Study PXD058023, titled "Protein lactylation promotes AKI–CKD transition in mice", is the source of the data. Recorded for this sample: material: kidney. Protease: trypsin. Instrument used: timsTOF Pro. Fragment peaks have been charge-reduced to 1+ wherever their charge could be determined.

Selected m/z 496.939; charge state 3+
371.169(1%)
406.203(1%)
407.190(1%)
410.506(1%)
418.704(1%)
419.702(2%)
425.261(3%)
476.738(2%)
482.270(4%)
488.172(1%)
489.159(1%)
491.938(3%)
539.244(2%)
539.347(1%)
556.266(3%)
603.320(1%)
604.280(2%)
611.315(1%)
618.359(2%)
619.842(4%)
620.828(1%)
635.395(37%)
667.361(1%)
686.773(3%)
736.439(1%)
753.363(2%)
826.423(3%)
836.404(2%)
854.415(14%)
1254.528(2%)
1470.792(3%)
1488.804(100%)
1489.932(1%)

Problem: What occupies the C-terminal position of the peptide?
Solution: Arginine, i.e. R.

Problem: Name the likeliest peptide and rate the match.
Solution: LHQC(cam)K(hib)TPIIHR, 90%

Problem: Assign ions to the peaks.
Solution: 1488.80 [precursor], 635.40 [y5], 854.42 [b6], 619.84 [y9++], 425.26 [y3], 826.42 [a6], 836.40 [b6-H2O], 753.36 [b5], 539.24 [b4], 736.44 [y6], 611.32 [y9-NH3++], 418.70 [b6-H2O++]

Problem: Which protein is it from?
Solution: AP2-associated protein kinase 1 (Aak1, Q3UHJ0), residues 165 to 175; the same sequence is also encoded elsewhere (other genes: 1).

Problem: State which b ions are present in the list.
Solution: b4, b5 and b6.

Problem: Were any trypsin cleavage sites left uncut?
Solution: Missed cleavages: none.